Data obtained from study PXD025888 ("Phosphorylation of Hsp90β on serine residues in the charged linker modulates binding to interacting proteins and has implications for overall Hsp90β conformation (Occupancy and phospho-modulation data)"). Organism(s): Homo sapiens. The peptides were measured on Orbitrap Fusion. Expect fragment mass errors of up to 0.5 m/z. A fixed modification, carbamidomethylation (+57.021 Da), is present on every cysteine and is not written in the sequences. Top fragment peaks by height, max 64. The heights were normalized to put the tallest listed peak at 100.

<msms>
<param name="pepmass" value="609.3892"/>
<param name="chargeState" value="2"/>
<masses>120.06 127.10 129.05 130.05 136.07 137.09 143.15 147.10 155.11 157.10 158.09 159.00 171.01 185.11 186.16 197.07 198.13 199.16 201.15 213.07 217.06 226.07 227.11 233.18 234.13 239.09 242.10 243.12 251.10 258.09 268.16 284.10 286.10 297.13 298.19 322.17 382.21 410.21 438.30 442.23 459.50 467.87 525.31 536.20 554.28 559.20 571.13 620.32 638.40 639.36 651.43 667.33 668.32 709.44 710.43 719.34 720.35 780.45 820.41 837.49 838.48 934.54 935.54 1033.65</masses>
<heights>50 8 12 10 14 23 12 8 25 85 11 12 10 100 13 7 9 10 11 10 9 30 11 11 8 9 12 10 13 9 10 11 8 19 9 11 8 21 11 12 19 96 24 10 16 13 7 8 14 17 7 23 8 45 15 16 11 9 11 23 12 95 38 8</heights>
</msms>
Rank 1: AIVPQALSGIIK(+8)
Certainty: 99%
Close rivals: none in contention
Mods: a heavy SILAC label on K12
Formula: C50[13C]6H100N12[15N]2O15
Explained intensity: 53%
Organism: Homo sapiens
Neutral mass: 1216.764 Da
Order taken from the database: A1-I2, P4-Q5, G9-I10
Assignments:
137.09	y1-H2O+
155.11	y1+
157.10	a2+
185.11	b2+
268.16	y2+
284.10	b3+
438.30	y4+
467.87	y9++
525.31	y5+
620.32	y6-H2O+
638.40	y6+
709.44	y7+
710.43	y7+ iso1
780.45	b8+
820.41	b9-NH3+
837.49	y8+ or b9+
934.54	y9+
935.54	y9+ iso1
1033.65	y10+